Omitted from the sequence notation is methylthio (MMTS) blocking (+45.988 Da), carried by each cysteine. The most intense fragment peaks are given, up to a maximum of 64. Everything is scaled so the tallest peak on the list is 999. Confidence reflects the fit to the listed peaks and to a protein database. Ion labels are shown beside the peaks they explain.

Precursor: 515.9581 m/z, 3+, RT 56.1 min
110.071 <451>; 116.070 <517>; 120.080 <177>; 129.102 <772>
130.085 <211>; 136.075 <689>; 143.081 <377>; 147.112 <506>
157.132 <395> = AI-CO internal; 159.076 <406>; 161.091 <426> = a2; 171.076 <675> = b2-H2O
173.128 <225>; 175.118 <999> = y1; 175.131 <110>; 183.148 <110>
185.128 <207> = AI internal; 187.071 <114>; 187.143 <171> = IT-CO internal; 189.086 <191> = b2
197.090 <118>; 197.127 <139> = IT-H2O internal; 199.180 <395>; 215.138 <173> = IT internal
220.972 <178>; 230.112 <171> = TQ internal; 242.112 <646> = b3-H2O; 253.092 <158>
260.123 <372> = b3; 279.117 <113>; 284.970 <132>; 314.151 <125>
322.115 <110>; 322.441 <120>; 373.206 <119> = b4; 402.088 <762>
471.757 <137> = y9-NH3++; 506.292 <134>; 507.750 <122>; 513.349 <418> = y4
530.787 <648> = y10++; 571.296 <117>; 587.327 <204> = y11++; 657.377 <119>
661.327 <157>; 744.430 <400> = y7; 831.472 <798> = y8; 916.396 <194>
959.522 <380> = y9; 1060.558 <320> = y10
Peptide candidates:
#1 STAIITQSSGSPIKR - firm
Calculated mass: 1544.8522 Da; Bonds covered: 9 of 14; Protein's organism: Saccharomyces cerevisiae; Precursor neutral mass: 1544.852 Da

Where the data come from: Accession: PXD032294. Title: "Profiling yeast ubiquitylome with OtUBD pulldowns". Species sampled: Saccharomyces cerevisiae. Sample details: material: whole cell lysate, affinity pulldown eluate; medium: YPD; time: mid-exponential phase. The proteins had been digested by trypsin. Mass spectrometer: Q Exactive.